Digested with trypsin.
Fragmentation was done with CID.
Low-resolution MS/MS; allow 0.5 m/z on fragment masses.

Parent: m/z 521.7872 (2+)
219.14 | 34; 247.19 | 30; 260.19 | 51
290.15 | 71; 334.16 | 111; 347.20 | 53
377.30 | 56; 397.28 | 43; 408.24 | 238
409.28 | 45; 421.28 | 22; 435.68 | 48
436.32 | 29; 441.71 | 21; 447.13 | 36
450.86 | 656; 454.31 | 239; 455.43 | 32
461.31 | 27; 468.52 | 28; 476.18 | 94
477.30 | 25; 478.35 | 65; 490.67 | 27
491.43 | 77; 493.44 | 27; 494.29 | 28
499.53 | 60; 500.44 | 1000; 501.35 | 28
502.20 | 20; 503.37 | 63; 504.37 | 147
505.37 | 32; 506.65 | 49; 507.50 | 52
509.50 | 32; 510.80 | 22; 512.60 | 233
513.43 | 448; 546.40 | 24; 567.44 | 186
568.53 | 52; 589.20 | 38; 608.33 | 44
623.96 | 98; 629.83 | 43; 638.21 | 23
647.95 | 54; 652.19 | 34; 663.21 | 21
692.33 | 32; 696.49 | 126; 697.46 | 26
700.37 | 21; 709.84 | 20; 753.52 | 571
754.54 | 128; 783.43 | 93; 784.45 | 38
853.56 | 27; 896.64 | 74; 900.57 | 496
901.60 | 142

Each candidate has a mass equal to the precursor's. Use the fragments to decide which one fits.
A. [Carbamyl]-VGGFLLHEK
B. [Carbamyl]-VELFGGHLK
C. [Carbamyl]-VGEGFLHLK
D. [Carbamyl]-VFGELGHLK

Answer: D

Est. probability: 85%
Fragment annotation:
ion	m/z
y2	260.19
y3	397.28
y4	454.31
y5	567.44
y6	696.49
y7	753.52
y8	900.57
y8(2+)	450.86
b2	290.15
b3	347.20
b4	476.18
b7	783.43
b8	896.64
y4 isotope	455.43
b4 isotope	477.30
y5 isotope	568.53
y6 isotope	697.46
y7 isotope	754.54
b7 isotope	784.45
y8 isotope	901.60